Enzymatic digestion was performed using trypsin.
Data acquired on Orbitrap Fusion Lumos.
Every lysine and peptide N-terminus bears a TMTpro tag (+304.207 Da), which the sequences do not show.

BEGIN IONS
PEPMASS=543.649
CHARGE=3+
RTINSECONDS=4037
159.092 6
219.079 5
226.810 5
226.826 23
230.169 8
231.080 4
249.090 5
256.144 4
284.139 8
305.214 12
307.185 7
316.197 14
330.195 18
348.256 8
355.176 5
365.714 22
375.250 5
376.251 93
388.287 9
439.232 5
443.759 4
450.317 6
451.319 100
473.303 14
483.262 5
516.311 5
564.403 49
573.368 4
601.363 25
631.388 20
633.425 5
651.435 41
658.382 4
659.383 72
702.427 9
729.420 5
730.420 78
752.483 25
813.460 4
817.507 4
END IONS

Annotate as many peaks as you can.
451.319 y1, 564.403 y2, 651.435 y3, 752.483 y4, 376.251 b1, 473.303 b2, 659.383 b3, 730.420 b4, 633.425 y3-H2O, 813.460 b5-CH4SO, 348.256 a1, 631.388 a3, 702.427 a4, 219.079 int(AM(+15.99)), 231.080 int(M(+15.99)T-H2O), 249.090 int(M(+15.99)T), 256.144 int(PW-CO), 284.139 int(PW), 355.176 int(PWA), 159.092 W immonium, 305.214 intact tag

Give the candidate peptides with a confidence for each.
{"APWAM(+15.99)TSLK": "99%"}